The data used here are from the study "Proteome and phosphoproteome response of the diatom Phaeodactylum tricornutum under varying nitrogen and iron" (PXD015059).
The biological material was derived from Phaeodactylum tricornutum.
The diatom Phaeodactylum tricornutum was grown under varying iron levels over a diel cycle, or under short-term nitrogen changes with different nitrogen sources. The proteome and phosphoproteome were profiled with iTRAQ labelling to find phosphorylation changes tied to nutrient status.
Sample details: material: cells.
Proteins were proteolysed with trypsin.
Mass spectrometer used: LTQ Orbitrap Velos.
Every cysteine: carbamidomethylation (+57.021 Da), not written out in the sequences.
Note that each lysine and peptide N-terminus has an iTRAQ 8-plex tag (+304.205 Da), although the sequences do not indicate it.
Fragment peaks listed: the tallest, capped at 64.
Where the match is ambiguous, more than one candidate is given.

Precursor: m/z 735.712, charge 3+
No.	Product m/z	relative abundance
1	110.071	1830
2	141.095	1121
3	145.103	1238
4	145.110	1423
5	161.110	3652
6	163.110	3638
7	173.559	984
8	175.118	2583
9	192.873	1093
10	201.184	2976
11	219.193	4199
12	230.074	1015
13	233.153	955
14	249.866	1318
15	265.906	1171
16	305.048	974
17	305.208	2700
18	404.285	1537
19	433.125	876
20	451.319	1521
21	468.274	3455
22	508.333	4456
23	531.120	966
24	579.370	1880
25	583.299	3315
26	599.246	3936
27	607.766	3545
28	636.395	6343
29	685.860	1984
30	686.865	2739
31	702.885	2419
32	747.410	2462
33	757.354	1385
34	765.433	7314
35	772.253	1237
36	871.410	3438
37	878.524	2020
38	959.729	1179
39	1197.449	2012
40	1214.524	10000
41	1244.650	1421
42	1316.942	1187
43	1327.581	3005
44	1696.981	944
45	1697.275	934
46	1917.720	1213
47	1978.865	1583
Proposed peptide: YDSSNNNDLIEGAGK (near certain, 99%)
Molecular formula: C79[13C]14H149N25[15N]2O34
Calculated monoisotopic mass: 2204.1171 Da
Intensity explained: 43%
Bonds covered: 11 of 14
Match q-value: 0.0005
Order taken from the database: N6-D8
Annotation:
m/z 230.074: internal ND
m/z 451.319: y1
m/z 468.274: b1
m/z 508.333: y2
m/z 579.370: y3
m/z 583.299: b2
m/z 636.395: y4
m/z 757.354: b4
m/z 765.433: y5
m/z 871.410: b5
m/z 878.524: y6
m/z 1214.524: b8
m/z 1327.581: b9